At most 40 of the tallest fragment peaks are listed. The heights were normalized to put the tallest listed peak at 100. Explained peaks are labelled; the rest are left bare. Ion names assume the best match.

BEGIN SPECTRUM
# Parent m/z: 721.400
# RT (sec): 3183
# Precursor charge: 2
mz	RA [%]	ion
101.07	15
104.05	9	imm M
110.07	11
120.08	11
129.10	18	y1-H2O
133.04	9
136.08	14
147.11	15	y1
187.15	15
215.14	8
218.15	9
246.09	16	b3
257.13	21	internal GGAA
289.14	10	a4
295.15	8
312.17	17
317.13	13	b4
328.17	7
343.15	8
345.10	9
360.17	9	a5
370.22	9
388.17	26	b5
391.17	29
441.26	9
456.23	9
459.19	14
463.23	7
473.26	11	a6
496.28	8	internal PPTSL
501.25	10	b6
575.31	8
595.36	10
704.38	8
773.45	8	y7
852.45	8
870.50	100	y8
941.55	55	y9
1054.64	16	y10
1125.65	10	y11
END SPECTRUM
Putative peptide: MGGAAIAPPTSLVEK
Confidence: near certain
Modified residues: none | Molecular formula: C63H108N16O20S | Theoretical neutral mass: 1440.7647 Da | Cleavages seen: 7 of 14 | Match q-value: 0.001 | Source protein: Splicing factor 45 (RBM17, Q96I25) | Organism: Homo sapiens | Observed mass: 1440.785 Da | Cleavage: one end was not made by the enzyme | Residues the ladder does not order: M1-G3, P9-E14

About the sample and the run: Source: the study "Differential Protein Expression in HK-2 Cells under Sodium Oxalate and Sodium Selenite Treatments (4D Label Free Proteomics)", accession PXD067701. The biological material was derived from Homo sapiens. Conditions of this sample: strain: HK-2; material: cells; treatment: sodium oxalate. Protease used: trypsin. The peptide ions were fragmented by HCD; the mass spectrometer was Q Exactive.